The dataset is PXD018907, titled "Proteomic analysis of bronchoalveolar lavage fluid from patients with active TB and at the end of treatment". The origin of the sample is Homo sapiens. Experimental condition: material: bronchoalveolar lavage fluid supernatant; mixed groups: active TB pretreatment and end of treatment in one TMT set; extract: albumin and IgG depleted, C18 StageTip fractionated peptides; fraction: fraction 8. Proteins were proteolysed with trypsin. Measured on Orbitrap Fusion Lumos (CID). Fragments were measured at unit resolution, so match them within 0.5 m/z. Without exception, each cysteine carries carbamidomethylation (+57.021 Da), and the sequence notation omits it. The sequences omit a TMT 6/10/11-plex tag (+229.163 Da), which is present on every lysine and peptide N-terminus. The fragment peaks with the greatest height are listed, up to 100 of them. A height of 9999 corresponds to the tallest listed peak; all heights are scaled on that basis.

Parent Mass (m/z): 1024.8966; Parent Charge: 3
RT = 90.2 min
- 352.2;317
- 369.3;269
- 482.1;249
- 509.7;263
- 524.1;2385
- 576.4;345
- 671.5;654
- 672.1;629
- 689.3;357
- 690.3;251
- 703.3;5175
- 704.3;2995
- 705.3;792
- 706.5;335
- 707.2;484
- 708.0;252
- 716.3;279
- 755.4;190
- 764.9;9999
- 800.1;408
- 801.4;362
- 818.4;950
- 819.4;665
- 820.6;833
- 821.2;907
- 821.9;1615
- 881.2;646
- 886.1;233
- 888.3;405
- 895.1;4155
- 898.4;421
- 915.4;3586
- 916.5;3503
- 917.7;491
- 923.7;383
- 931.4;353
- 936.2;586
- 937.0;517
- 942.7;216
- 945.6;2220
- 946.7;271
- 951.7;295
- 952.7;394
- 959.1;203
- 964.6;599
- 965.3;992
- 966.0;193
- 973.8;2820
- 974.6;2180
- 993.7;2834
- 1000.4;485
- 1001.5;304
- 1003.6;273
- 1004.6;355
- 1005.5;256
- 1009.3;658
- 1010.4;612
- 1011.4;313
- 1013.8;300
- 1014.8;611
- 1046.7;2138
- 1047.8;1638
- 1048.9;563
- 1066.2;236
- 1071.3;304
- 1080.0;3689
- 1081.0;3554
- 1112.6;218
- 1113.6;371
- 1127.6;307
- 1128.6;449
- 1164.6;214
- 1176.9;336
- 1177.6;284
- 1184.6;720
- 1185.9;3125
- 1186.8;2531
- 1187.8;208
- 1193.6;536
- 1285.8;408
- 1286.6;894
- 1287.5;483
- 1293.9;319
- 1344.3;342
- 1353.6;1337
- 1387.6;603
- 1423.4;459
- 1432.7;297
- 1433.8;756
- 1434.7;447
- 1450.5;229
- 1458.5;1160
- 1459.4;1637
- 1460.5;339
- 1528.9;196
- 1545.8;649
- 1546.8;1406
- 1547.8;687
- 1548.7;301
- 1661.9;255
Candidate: ASTSLKPPTADLFTGVLPN(+0.98)GYNPPR
Reliability: highly likely, 95%
PTMs: deamidation on N19
Elemental formula: C134[13C]8H224N32[15N]2O41
Theoretical neutral mass: 3071.6697 Da
Error: -0.6 ppm
Protein: Lysosomal alpha-mannosidase (MAN2B1, O00754)
Observed mass: 3071.668 Da
Order not fixed by the main ion series: A1-S4, P7-D11, V16-L17, G20-N22, P23-R25
Peak identities: 369.3: y3, 524.1: b6++, 576.4: b4, 689.3: b5, 703.3: y6, 704.3: y6 M+1, 801.4: y7-NH3, 818.4: y7, 821.2: b12++, 821.9: y15-H2O++, 898.4: y8-NH3, 915.4: y8, 965.3: y18++ or b15-NH3++, 973.8: b15++, 1046.7: b6, 1047.8: b6 M+1, 1080.0: b17++, 1127.6: y10, 1184.6: y11, 1185.9: b19++, 1285.8: y12, 1286.6: b21-H2O++, 1432.7: y13, 1545.8: y14